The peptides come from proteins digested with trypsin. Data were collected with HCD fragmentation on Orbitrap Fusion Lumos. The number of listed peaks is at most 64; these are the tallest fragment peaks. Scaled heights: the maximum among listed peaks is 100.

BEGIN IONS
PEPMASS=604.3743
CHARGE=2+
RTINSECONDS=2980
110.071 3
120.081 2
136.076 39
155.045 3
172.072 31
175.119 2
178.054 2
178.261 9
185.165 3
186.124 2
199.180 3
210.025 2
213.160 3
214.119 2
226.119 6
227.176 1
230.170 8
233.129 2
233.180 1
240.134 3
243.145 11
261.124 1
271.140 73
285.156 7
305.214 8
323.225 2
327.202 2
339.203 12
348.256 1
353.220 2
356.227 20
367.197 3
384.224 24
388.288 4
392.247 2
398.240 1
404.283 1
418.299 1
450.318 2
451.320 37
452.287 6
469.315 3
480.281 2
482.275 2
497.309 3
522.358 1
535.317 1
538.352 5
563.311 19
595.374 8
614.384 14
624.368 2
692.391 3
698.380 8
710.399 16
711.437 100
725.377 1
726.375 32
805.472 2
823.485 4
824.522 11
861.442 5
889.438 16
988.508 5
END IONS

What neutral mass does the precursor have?
1206.734 Da, obtained as 2 × (m/z − 1.00728).

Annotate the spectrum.
451.320 → y1 +K(tmtpro)
614.384 → y2 +Y
711.437 → y3 +P
824.522 → y4 +I
172.072 → b2 +GN
271.140 → b3 +V
384.224 → b4 +I
497.309 → b5 +I
155.045 → b2-NH3
367.197 → b4-NH3
480.281 → b5-NH3
243.145 → a3
356.227 → a4
469.315 → a5
185.165 → internal-VI-CO
186.124 → internal-NV-CO
199.180 → internal-II-CO
213.160 → internal-VI
214.119 → internal-NV
227.176 → internal-II
233.129 → internal-PY-CO
261.124 → internal-PY
327.202 → internal-NVI
136.076 → Y immonium
305.214 → tag ion

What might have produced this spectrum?
GNVIIPYK(tmtpro)
Probability: 0.99

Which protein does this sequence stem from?
Sodium/calcium exchanger 1 (Slc8a1, P70414), residues 565 to 572 (not unique: other genes encoding it, 1).

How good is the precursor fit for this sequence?
m/z calculated: 604.3721. Resulting error: +3.6 ppm.

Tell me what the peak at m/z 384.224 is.
m/z 384.224 is b4: the first 4 residues (GNVI), charge 1+.